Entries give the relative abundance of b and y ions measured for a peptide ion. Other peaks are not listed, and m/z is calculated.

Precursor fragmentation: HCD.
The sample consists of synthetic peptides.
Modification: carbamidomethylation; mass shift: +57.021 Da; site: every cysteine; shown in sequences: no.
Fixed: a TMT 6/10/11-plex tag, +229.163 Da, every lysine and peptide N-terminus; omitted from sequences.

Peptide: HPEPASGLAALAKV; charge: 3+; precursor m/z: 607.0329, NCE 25
330.236	0.02 [y4++]
365.755	0.01 [y5++]
367.229	0.04 [b1+]
381.211	0.03 [b5++]
424.727	0.02 [b6++]
453.238	0.29 [b7++]
475.344	0.34 [y2+]
509.780	0.47 [b8++]
545.298	0.97 [b9++]
546.381	0.58 [y3+]
580.817	1.00 [b10++]
593.324	0.12 [b3+]
613.887	0.03 [y11++]
637.359	0.24 [b11++]
659.465	0.29 [y4+]
672.877	0.10 [b12++]
730.502	0.23 [y5+]
761.414	0.03 [b5+]
801.540	0.13 [y6+]
848.446	0.01 [b6+]
905.468	0.05 [b7+]
1018.552	0.04 [b8+]
1089.589	0.03 [b9+]
1160.626	0.03 [b10+]

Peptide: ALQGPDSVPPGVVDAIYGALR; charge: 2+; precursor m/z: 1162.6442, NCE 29
175.119	0.14 [y1+]
288.203	0.03 [y2+]
301.207	0.24 [b1+]
414.291	0.32 [b2+]
542.350	0.45 [b3+]
579.325	0.06 [y5+]
599.371	0.21 [b4+]
664.372	0.04 [y13++]
692.409	0.03 [y6+]
763.446	0.45 [y7+]
811.451	0.46 [b6+]
878.473	0.04 [y8+]
898.483	0.30 [b7+]
977.541	0.03 [y9+]
997.552	1.00 [b8+]
1094.604	0.03 [b9+]
1133.631	0.07 [y11+]
1230.684	0.07 [y12+]
1327.737	0.79 [y13+]
1426.805	0.04 [y14+]
1513.837	0.17 [y15+]
1561.842	0.06 [b14+]
1782.938	0.07 [y18+]
1909.027	0.01 [b17+]
1910.997	0.04 [y19+]

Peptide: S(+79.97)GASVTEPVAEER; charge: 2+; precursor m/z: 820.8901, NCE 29
175.119	0.56 [y1+]
304.162	0.73 [y2+]
397.169	0.44 [b1+]
433.204	0.07 [y3+]
454.190	0.06 [b2+]
504.241	0.14 [y4+]
525.227	0.19 [b3+]
612.259	0.03 [b4+]
700.362	0.76 [y6+]
711.328	0.05 [b5+]
812.375	1.00 [b6+]
829.405	0.13 [y7+]
930.453	0.24 [y8+]
941.418	0.20 [b7+]
1029.521	0.09 [y9+]
1038.471	0.01 [b8+]
1116.553	0.13 [y10+]
1137.539	0.04 [b9+]
1187.590	0.05 [y11+]
1208.576	0.03 [b10+]
1244.612	0.22 [y12+]
1337.619	0.05 [b11+]
1466.661	0.03 [b12+]

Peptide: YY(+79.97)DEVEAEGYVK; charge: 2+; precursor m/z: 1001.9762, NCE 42
376.276	1.00 [y1+]
393.234	0.49 [b1+]
475.344	0.38 [y2+]
636.263	0.17 [b2+]
638.407	0.09 [y3+]
695.429	0.27 [y4+]
751.290	0.88 [b3+]
824.472	0.12 [y5+]
880.333	0.58 [b4+]
895.509	0.16 [y6+]
979.401	0.21 [b5+]
1024.551	0.11 [y7+]
1108.444	0.28 [b6+]
1123.620	0.05 [y8+]
1179.481	0.09 [b7+]
1252.662	0.04 [y9+]
1308.523	0.06 [b8+]
1365.545	0.05 [b9+]

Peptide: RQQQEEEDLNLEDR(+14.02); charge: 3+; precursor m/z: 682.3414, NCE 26
189.135	0.56 [y1+]
193.639	0.02 [b1++]
257.669	0.03 [b2++]
304.162	0.51 [y2+]
321.698	0.06 [b3++]
385.727	0.04 [b4++]
433.204	0.05 [y3+]
450.248	0.18 [b5++]
514.770	0.21 [b6++]
546.288	0.07 [y4+]
579.291	0.20 [b7++]
636.805	1.00 [b8++]
660.331	0.13 [y5+]
693.347	0.18 [b9++]
750.368	0.14 [b10++]
773.415	0.31 [y6+]
806.910	0.10 [b11++]
871.431	0.47 [b12++]
888.442	0.09 [y7+]
928.945	0.50 [b13++]
1017.485	0.09 [y8+]
1146.527	0.05 [y9+]

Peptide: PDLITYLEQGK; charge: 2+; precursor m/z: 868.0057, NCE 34
376.276	0.15 [y1+]
433.297	0.31 [y2+]
442.250	1.00 [b2+]
555.334	0.45 [b3+]
561.356	0.31 [y3+]
668.418	0.44 [b4+]
690.398	0.24 [y4+]
769.466	0.20 [b5+]
803.482	0.23 [y5+]
932.529	0.14 [b6+]
966.546	0.17 [y6+]
1045.613	0.11 [b7+]
1067.593	0.29 [y7+]
1174.656	0.11 [b8+]
1180.677	0.10 [y8+]
1293.762	0.16 [y9+]
1302.714	0.04 [b9+]
1359.736	0.01 [b10+]
1408.788	0.02 [y10+]

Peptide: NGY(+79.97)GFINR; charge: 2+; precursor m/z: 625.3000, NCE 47
175.119	1.00 [y1+]
289.162	0.29 [y2+]
344.213	0.35 [b1+]
401.235	0.37 [b2+]
402.246	0.14 [y3+]
425.186	0.02 [y6++]
549.314	0.05 [y4+]
606.336	0.09 [y5+]
644.264	0.23 [b3+]
701.286	0.46 [b4+]
848.354	0.17 [b5+]
849.365	0.06 [y6+]
906.387	0.06 [y7+]
961.438	0.02 [b6+]

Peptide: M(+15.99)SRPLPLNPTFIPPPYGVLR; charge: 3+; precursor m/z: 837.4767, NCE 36
175.119	0.06 [y1+]
352.708	0.03 [y6++]
401.235	0.15 [y7++]
444.293	0.01 [y4+]
449.761	0.17 [y8++]
520.810	0.01 [b7++]
577.831	0.09 [b8++]
607.356	0.01 [y5+]
626.358	0.03 [b9++]
676.882	0.18 [b10++]
704.409	0.18 [y6+]
750.416	0.20 [b11++]
792.451	0.02 [y14++]
801.462	0.21 [y7+]
806.958	0.11 [b12++]
830.476	0.02 [b5+]
898.515	1.00 [y8+]
1011.599	0.13 [y9+]
1024.096	0.05 [y18++]
1067.612	0.05 [y19++]
1154.655	0.05 [b8+]
1158.667	0.12 [y10+]
1259.715	0.04 [y11+]
1356.767	0.09 [y12+]
1470.810	0.01 [y13+]
1499.824	0.01 [b11+]
1612.908	0.02 [b12+]

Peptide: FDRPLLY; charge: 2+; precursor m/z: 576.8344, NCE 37
182.081	0.56 [y1+]
295.165	0.33 [y2+]
373.213	0.11 [b4++]
377.239	0.33 [b1+]
429.755	0.33 [b5++]
486.297	0.56 [b6++]
492.266	1.00 [b2+]
505.302	0.22 [y4+]
648.367	0.22 [b3+]
661.403	0.78 [y5+]
776.430	0.22 [y6+]

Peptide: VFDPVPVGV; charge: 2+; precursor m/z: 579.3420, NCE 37
118.086	0.03 [y1+]
175.108	0.08 [y2+]
274.176	0.09 [y3+]
329.239	0.24 [b1+]
371.229	0.44 [y4+]
476.307	0.15 [b2+]
591.334	1.00 [b3+]
688.387	0.49 [b4+]
787.455	0.66 [b5+]